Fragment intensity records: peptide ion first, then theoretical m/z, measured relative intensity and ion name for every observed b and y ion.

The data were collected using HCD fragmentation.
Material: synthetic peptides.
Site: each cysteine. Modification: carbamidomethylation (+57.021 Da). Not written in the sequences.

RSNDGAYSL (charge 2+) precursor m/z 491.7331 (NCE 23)
BEGIN PEAKS
132.102[25.1] "y1"
219.134[64.3] "y2"
301.138[2.6] "b6(2+)"
358.183[0.9] "b3"
382.197[7.4] "y3"
382.670[5.6] "b7(2+)"
426.186[20.1] "b8(2+)"
473.210[4.6] "b4"
530.232[3.1] "b5"
601.269[51.6] "b6"
764.332[100.0] "b7"
851.364[43.8] "b8"
END PEAKS

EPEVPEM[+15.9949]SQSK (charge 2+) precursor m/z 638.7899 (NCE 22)
BEGIN PEAKS
147.113[0.6] "y1"
227.103[1.1] "b2"
234.145[1.5] "y2"
356.145[1.4] "b3"
362.203[0.4] "y3"
411.687[16.1] "y7(2+)"
449.235[1.8] "y4"
455.214[4.9] "b4"
461.221[4.0] "y8(2+)"
525.742[1.7] "y9(2+)"
574.269[2.2] "y10(2+)"
596.271[1.9] "y5"
725.313[1.3] "y6"
822.366[100.0] "y7"
921.435[2.6] "y8"
1050.477[1.6] "y9"
1130.467[0.1] "b10"
END PEAKS

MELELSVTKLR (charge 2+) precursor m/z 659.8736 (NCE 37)
BEGIN PEAKS
175.119[18.5] "y1"
261.090[100.0] "b2"
288.203[5.8] "y2"
308.711[1.1] "y5(2+)"
352.227[4.4] "y6(2+)"
374.174[22.2] "b3"
408.769[5.3] "y7(2+)"
416.298[7.0] "y3"
473.290[2.6] "y8(2+)"
503.217[8.1] "b4"
517.346[22.3] "y4"
529.832[4.2] "y9(2+)"
594.353[1.5] "y10(2+)"
616.414[20.7] "y5"
703.446[77.0] "y6"
816.530[61.2] "y7"
945.573[45.8] "y8"
1058.657[35.2] "y9"
1187.699[7.7] "y10"
END PEAKS

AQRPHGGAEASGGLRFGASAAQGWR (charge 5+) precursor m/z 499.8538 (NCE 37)
BEGIN PEAKS
175.119[100.0] "y1"
200.103[12.7] "b2"
352.683[33.3] "b7(2+)"
356.204[11.8] "b3"
361.198[14.7] "y2"
388.196[38.8] "y7(2+)"
388.202[38.8] "b8(2+)"
418.220[77.2] "y3"
452.723[83.2] "b9(2+)"
488.241[22.2] "b10(2+)"
546.278[65.5] "y4"
550.613[17.3] "b17(3+)"
590.316[37.4] "b5"
603.303[11.8] "b19(3+)"
617.315[33.6] "y5"
704.359[12.1] "b7"
825.416[18.6] "b17(2+)"
860.929[14.1] "y17(2+)"
860.935[14.1] "b18(2+)"
896.448[20.4] "y18(2+)"
904.438[36.8] "b9"
904.451[36.8] "b19(2+)"
END PEAKS

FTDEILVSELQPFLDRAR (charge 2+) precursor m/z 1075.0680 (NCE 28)
BEGIN PEAKS
175.119[11.6] "y1"
246.156[6.3] "y2"
402.257[46.2] "y3"
493.193[5.0] "b4"
558.320[5.5] "y9(2+)"
606.277[11.0] "b5"
715.891[3.5] "y12(2+)"
719.361[13.4] "b6"
818.429[12.1] "b7"
828.975[24.1] "y14(2+)"
874.489[12.6] "y7"
893.497[100.0] "y15(2+)"
951.010[6.2] "y16(2+)"
1002.548[4.7] "y8"
1115.632[5.7] "y9"
1275.647[5.4] "b11"
END PEAKS

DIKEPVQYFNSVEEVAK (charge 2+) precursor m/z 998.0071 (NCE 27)
BEGIN PEAKS
147.113[6.3] "y1"
218.150[13.4] "y2"
229.118[3.6] "b2"
317.218[8.2] "y3"
357.213[22.2] "b3"
446.261[5.4] "y4"
486.256[100.0] "b4"
487.253[20.4] "b8(2+)"
575.304[9.9] "y5"
583.309[4.2] "b5"
661.325[2.4] "b11(2+)"
674.372[3.9] "y6"
682.377[6.8] "b6"
755.383[14.9] "y13(2+)"
761.404[7.9] "y7"
810.436[6.4] "b7"
819.904[7.8] "y14(2+)"
839.902[3.7] "b14(2+)"
875.447[14.2] "y8"
883.952[33.3] "y15(2+)"
889.436[2.3] "b15(2+)"
940.494[17.8] "y16(2+)"
973.499[5.3] "b8"
1022.515[17.4] "y9"
1120.567[2.0] "b9"
1185.579[21.8] "y10"
1234.610[3.3] "b10"
1313.637[14.0] "y11"
1412.706[3.0] "y12"
1509.758[96.8] "y13"
1549.753[2.5] "b13"
1638.801[13.6] "y14"
1678.796[3.0] "b14"
1766.896[5.6] "y15"
1777.864[2.1] "b15"
END PEAKS

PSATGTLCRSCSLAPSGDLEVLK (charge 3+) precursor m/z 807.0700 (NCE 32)
BEGIN PEAKS
147.113[42.1] "y1"
185.092[70.9] "b2"
256.129[28.4] "b3"
260.197[28.2] "y2"
359.265[17.6] "y3"
479.266[30.6] "y9(2+)"
488.308[12.0] "y4"
601.392[23.1] "y5"
639.782[19.2] "b12(2+)"
773.440[13.8] "y7"
860.472[17.2] "y8"
896.440[19.2] "y16(2+)"
909.909[19.2] "b18(2+)"
957.525[100.0] "y9"
1003.506[19.3] "y18(2+)"
1028.562[23.5] "y10"
1031.494[15.5] "b10"
1032.017[27.0] "y19(2+)"
1082.541[52.6] "y20(2+)"
1118.059[24.3] "y21(2+)"
1161.575[37.4] "y22(2+)"
1462.678[32.7] "b14"
END PEAKS

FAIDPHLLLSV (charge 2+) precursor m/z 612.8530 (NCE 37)
BEGIN PEAKS
118.086[40.5] "y1"
205.118[82.8] "y2"
219.113[100.0] "b2"
318.202[5.4] "y3"
332.197[4.4] "b3"
341.171[9.4] "b6(2+)"
397.713[4.9] "b7(2+)"
447.224[11.2] "b4"
544.277[4.3] "b5"
544.370[2.0] "y5"
681.336[23.2] "b6"
681.429[4.8] "y6"
778.482[29.8] "y7"
794.420[25.6] "b7"
893.509[1.8] "y8"
907.504[15.7] "b8"
1006.593[1.6] "y9"
1020.588[2.6] "b9"
1107.620[1.2] "b10"
END PEAKS

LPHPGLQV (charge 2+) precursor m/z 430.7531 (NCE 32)
BEGIN PEAKS
118.086[67.1] "y1"
211.144[7.5] "b2"
246.145[9.2] "y2"
251.642[14.1] "b5(2+)"
308.184[7.6] "b6(2+)"
348.203[97.0] "b3"
372.214[6.4] "b7(2+)"
374.211[1.1] "y7(2+)"
445.256[2.0] "b4"
502.277[73.4] "b5"
513.303[33.0] "y5"
615.361[100.0] "b6"
650.362[3.2] "y6"
743.420[33.8] "b7"
747.415[13.1] "y7"
END PEAKS